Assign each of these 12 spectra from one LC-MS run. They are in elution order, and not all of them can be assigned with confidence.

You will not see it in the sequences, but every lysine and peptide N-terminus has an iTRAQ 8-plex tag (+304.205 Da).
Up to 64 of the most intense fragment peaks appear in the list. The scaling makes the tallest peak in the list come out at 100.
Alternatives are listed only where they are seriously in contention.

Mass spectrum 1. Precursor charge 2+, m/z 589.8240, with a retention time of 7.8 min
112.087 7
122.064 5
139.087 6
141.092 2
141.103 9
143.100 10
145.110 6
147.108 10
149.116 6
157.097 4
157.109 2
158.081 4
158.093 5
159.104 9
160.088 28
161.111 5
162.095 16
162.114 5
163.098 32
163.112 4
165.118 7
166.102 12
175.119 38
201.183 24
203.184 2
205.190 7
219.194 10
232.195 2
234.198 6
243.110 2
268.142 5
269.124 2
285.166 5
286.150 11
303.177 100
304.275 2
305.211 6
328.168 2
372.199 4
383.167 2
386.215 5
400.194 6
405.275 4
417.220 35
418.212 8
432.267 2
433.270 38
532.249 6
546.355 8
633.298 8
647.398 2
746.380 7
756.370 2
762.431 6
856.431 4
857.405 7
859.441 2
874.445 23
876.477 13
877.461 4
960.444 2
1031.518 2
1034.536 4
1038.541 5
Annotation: y1 175.119, y2 303.177, y3 417.220, y4 532.249, y5 633.298, y6 746.380, b1 433.270, b2 546.355, b3 647.398, b4 762.431, b5 876.477, y1-H2O 157.109, y1-NH3 158.093, y2-H2O 285.166, y2-NH3 286.150, y3-NH3 400.194, b5-NH3 859.441, a1 405.275, int. NQ 243.110, immonium R-NH3 112.087, tag ion 305.211
Proposed peptide: QITN[+0.9840]NQR
Conf.: 0.95
Next best: none close

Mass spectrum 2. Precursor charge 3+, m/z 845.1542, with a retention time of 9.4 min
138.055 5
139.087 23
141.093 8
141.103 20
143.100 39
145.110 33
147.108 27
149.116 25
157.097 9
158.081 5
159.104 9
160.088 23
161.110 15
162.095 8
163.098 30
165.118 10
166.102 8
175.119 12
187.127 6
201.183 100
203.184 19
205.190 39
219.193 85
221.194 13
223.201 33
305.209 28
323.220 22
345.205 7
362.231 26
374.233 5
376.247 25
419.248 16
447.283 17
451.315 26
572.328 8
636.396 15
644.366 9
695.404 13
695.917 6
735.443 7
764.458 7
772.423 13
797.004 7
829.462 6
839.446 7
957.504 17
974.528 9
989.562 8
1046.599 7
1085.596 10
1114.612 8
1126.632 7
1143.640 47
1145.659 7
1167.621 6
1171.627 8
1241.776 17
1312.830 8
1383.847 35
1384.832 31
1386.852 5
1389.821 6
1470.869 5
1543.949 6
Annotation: y1 451.315, y3 636.396, y4 764.458, y6 989.562, y7 1046.599, y8 1143.640, y8++ 572.328, b1 362.231, b2 419.248, b4 644.366, b5 772.423, b6 829.462, b7 957.504, b8 1389.821, b8++ 695.404, y8-NH3 1126.632
Proposed peptide: GGPQQGQKPGPQQGQK picked at isotope +1
Conf.: 0.99
Next best: none close

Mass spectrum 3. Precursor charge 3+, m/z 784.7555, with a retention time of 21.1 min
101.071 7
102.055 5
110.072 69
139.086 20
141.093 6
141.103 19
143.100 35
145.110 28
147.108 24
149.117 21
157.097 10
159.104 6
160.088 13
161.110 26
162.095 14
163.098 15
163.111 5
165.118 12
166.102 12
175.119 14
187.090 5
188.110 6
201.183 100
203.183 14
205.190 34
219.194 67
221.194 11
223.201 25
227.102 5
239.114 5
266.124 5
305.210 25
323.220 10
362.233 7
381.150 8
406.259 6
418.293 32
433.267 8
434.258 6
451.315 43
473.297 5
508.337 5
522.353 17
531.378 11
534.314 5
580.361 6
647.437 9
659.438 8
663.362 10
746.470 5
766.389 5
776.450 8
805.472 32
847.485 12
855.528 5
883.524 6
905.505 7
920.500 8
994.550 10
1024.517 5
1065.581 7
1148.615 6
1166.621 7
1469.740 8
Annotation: y1 451.315, y2 522.353, y5 805.472, y6 920.500, b1 406.259, b2 534.314, b3 663.362, b4 776.450, b5 847.485, b6 994.550, b7 1065.581, b8 1166.621, b8-H2O 1148.615, int. HQD 381.150, immonium Q 101.071, immonium E 102.055, immonium H 110.072, tag ion 305.210
Proposed peptide: TQELAFATHQDPADAK picked at isotope +1
Conf.: 0.99
Next best: none close

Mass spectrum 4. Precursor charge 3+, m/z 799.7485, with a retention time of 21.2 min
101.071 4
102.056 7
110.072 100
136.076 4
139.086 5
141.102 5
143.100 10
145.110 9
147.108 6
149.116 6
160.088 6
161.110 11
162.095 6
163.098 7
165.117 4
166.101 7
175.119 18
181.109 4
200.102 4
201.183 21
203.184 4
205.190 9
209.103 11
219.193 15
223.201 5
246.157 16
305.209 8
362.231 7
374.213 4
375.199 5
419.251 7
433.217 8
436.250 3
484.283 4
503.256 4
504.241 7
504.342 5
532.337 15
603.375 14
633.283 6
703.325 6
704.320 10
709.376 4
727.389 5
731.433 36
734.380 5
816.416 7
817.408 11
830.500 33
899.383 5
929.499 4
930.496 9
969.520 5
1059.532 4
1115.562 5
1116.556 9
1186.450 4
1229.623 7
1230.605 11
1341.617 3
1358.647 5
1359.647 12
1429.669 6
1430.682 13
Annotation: y1 175.119, y2 246.157, y3 375.199, y4 504.241, y5 633.283, y6 704.320, y7 817.408, y8 930.496, y9 1059.532, y10 1116.556, y11 1230.605, y12 1359.647, y13 1430.682, b1 362.231, b2 419.251, b3 532.337, b4 603.375, b5 731.433, b6 830.500, b7++ 484.283, b12++ 734.380, y12-H2O 1341.617, a3 504.342, int. HA-CO 181.109, int. AQ 200.102, int. HA 209.103, immonium Q 101.071, immonium E 102.056, immonium H 110.072
Proposed peptide: GGIAQVHAENGEIIAEEQ[+0.9840]AR
Conf.: 0.98
Next best: none close

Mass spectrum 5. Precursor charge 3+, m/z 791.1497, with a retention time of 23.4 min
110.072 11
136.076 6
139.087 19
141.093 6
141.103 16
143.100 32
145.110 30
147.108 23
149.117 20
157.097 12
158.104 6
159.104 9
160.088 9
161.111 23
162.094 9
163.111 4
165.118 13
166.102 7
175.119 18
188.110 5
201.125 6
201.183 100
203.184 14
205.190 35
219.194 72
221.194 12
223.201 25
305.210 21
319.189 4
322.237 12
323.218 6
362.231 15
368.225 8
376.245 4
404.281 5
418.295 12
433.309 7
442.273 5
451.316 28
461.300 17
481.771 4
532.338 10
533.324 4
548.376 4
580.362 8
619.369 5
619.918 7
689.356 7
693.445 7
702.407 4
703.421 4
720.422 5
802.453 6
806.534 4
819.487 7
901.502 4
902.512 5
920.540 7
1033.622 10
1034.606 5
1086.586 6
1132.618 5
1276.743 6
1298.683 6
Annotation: y1 451.316, y2 580.362, y3 693.445, y4 806.534, y5++ 619.918, b1 362.231, b2 461.300, b3 532.338, b4 619.369, b5 720.422, b6 819.487, b7 920.540, b9 1132.618, b5-H2O 702.407, b7-H2O 902.512, a2 433.309, tag ion 305.210
Proposed peptide: GVASTVTPDKLLEK picked at isotope +1
Conf.: 0.99
Next best: none close

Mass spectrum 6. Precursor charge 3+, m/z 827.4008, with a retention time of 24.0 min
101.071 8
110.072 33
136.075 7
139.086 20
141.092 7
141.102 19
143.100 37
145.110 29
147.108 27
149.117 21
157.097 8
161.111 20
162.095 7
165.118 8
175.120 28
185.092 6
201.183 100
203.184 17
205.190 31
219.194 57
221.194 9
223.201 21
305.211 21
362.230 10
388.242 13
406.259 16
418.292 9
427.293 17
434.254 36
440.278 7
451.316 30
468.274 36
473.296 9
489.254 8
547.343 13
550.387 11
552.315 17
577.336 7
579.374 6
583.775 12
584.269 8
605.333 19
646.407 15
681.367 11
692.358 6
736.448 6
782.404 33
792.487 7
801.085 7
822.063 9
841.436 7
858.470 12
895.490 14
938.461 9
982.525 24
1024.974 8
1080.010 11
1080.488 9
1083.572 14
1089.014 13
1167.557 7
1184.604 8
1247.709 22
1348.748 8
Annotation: y1 175.120, y4 552.315, y5 681.367, y6 782.404, y7 895.490, y8 982.525, y9 1083.572, y10 1184.604, b1 468.274, b2 605.333, b3 692.358, b8++ 583.775, a1 440.278, a2 577.336, immonium Q 101.071, immonium H 110.072, immonium Y 136.075, tag ion 305.211
Proposed peptide: YHSSQSGDETTSLTEYLTR picked at isotope +1
Conf.: 0.98
Next best: none close

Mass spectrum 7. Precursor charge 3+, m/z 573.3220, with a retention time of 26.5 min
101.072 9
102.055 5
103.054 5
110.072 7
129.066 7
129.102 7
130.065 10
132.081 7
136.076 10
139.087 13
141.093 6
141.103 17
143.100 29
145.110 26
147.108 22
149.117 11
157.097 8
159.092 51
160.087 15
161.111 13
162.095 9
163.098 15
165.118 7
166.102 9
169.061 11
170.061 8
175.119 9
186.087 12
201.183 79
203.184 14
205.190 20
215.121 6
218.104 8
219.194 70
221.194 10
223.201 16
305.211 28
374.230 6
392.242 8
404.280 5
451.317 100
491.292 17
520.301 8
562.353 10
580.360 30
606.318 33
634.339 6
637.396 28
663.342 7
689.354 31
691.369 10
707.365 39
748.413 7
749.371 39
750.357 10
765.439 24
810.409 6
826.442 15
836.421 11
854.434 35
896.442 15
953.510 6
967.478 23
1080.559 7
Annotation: y1 451.317, y2 637.396, b1 392.242, b2 520.301, b3 634.339, b4 749.371, b5 896.442, b6 967.478, b7 1080.559, immonium Q 101.072, immonium W 159.092, tag ion 305.211
Proposed peptide: SQNDFALWK picked at isotope +1
Conf.: 0.99
Next best: none close

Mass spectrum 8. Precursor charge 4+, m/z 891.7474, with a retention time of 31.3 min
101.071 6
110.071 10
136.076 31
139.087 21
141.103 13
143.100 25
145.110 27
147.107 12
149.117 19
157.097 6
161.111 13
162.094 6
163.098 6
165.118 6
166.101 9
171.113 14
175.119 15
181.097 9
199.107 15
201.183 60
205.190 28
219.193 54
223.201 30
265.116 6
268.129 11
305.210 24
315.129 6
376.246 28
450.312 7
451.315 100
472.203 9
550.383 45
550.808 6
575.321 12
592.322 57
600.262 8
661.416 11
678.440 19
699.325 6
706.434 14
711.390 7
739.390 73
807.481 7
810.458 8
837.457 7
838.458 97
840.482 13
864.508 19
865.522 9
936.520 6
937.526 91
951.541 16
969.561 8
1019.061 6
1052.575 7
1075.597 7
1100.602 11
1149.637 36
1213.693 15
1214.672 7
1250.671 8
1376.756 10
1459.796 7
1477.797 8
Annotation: y1 451.315, y2 550.383, y3 678.440, y4 807.481, y5 864.508, y6 951.541, y7 1052.575, y8 1149.637, y8++ 575.321, y9 1250.671, b1 376.246, b3 592.322, b4 739.390, b5 838.458, b6 937.526, b14++ 1019.061, b15++ 1075.597, y3-NH3 661.416, y22-NH3++ 1477.797, a4 711.390, a5 810.458, int. TP-CO 171.113, int. TP-H2O 181.097, int. TP 199.107, int. YT 265.116, int. GEQ 315.129, int. PTSGE 472.203, int. PTSGEQ 600.262, immonium Q 101.071, immonium Y 136.076, tag ion 305.210
Proposed peptide: ATDFVVPGPGKVEMIYTPTSGEQVK picked at isotope +1
Conf.: 0.99
Next best: none close

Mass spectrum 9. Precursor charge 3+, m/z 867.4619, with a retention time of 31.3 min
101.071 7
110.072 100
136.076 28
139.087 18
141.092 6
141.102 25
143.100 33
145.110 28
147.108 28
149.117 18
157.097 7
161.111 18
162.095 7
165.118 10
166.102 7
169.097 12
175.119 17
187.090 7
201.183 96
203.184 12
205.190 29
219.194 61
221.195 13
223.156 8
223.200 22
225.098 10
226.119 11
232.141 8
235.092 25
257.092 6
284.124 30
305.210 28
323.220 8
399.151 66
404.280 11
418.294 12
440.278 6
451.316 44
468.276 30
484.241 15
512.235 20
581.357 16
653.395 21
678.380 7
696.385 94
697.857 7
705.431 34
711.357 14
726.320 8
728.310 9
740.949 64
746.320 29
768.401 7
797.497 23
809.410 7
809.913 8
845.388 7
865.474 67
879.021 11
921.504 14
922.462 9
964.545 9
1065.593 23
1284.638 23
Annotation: y1 451.316, y3 653.395, y5 865.474, y6 964.545, y7 1065.593, b1 468.276, b2 581.357, b3 696.385, b5 921.504, b8 1284.638, b9++ 711.357, b3-H2O 678.380, b11-H2O++ 809.410, b11-NH3++ 809.913, a1 440.278, int. PDA 284.124, int. PQFTDH 726.320, immonium Q 101.071, immonium H 110.072, immonium Y 136.076, tag ion 305.210
Proposed peptide: YLDPQFTDHITVPDAMK picked at isotope +1
Conf.: 0.99
Next best: none close

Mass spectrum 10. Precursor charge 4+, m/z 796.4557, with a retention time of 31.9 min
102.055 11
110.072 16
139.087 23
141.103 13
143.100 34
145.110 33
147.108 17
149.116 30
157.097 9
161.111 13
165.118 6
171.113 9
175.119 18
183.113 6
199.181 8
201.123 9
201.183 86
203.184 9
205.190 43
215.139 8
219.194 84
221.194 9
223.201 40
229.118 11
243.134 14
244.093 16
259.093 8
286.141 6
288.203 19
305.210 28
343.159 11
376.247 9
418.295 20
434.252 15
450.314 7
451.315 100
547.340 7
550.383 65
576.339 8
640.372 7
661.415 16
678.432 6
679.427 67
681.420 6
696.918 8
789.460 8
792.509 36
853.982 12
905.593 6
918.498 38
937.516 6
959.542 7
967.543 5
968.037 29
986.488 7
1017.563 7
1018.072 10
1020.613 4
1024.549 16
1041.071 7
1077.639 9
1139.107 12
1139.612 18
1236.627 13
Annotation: y1 451.315, y2 550.383, y3 679.427, y4 792.509, y5 905.593, y6 1020.613, y7 1077.639, b1 434.252, b5++ 576.339, b6++ 640.372, b7++ 696.918, b9++ 789.460, b10++ 853.982, b11++ 918.498, b12++ 968.037, b13++ 1017.563, b16++ 1139.107, y3-H2O 661.415, int. AGD 244.093, int. VAGD 343.159, immonium E 102.055, tag ion 305.210, b13++ isotope 1018.072, b16++ isotope 1139.612
Proposed peptide: EGEKVQINAEEVVAGDLIEVK picked at isotope +1
Conf.: 0.99
Next best: none close

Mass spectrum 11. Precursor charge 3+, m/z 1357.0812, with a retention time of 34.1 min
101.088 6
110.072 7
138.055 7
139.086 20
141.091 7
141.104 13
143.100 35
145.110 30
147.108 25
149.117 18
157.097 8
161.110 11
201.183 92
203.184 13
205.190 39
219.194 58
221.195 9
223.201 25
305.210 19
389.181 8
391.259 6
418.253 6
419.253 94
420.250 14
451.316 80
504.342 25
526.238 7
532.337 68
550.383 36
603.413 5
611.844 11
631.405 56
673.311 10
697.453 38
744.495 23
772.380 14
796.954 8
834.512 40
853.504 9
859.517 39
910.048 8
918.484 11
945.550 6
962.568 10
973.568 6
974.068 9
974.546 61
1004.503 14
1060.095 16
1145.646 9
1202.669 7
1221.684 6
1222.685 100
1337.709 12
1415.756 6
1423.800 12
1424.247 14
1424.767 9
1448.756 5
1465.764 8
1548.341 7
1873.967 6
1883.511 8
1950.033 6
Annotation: y1 451.316, y2 550.383, y3 697.453, y4 834.512, y5 962.568, y7 1222.685, y7++ 611.844, y8 1337.709, y9 1465.764, y14 1950.033, b1 419.253, b2 532.337, b3 631.405, b4 744.495, b5 859.517, b6 974.546, b9++ 796.954, b10++ 853.504, b11++ 910.048, b12++ 974.068, b14++ 1060.095, y5-NH3 945.550, y9-NH3 1448.756, a1 391.259, a2 504.342, a3 603.413, int. PYQ 389.181, int. PYQH 526.238, int. PYQHF 673.311, immonium H 110.072, tag ion 305.210
Proposed peptide: NIVLDDGKEILQGDLGNTVQDPYQHFVK picked at isotope +1
Conf.: 0.70
Next best: NIVLDDGKEILQGDLGN[+0.9840]TVQDPYQHFVK (prob. 0.25)

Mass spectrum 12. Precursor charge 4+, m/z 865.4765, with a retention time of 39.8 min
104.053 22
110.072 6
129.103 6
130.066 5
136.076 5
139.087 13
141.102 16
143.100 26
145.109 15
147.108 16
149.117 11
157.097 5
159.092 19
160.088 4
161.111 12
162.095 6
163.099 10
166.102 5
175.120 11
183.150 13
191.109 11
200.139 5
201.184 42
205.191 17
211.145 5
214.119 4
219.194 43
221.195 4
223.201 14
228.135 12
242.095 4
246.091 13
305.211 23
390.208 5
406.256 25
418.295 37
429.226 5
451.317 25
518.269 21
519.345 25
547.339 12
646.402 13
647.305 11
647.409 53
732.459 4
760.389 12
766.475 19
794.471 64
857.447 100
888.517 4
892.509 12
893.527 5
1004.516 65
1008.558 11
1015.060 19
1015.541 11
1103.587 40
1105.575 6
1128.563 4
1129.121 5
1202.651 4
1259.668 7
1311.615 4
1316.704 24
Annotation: y1 175.120, y3 390.208, y4 518.269, y5 647.305, y6 760.389, y7 857.447, y7++ 429.226, y8 1004.516, y9 1103.587, y10 1202.651, y11 1259.668, y12 1316.704, b1 418.295, b2 547.339, b3 646.402, b14++ 892.509, b16++ 1015.060, a2 519.345, int. GV-CO 129.103, int. GV 157.097, int. PL-CO 183.150, int. NI-CO 200.139, int. PL 211.145, int. GGV 214.119, int. NI 228.135, int. NM 246.091, immonium M 104.053, tag ion 305.211, b3 isotope 647.409
Proposed peptide: IEVVLRPGTVEATNMNIGGVVFPLEQQSR picked at isotope +1
Conf.: 0.95
Next best: none close

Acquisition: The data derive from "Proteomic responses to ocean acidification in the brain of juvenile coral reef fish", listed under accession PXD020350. Sample origin: Acanthochromis polyacanthus. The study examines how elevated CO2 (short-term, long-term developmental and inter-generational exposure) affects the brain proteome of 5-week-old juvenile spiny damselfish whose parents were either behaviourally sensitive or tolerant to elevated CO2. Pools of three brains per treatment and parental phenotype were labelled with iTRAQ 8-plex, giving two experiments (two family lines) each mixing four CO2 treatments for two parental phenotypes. Experimental condition: material: whole brain; time: juvenile, 5 weeks old; extract: protein, tryptic peptides, SCX fractionated; mixed channels: control and elevated CO2 (short-term, long-term, inter-generational) for sensitive and tolerant parental phenotypes. For digestion, trypsin was used. Instrument for these spectra: Q Exactive HF.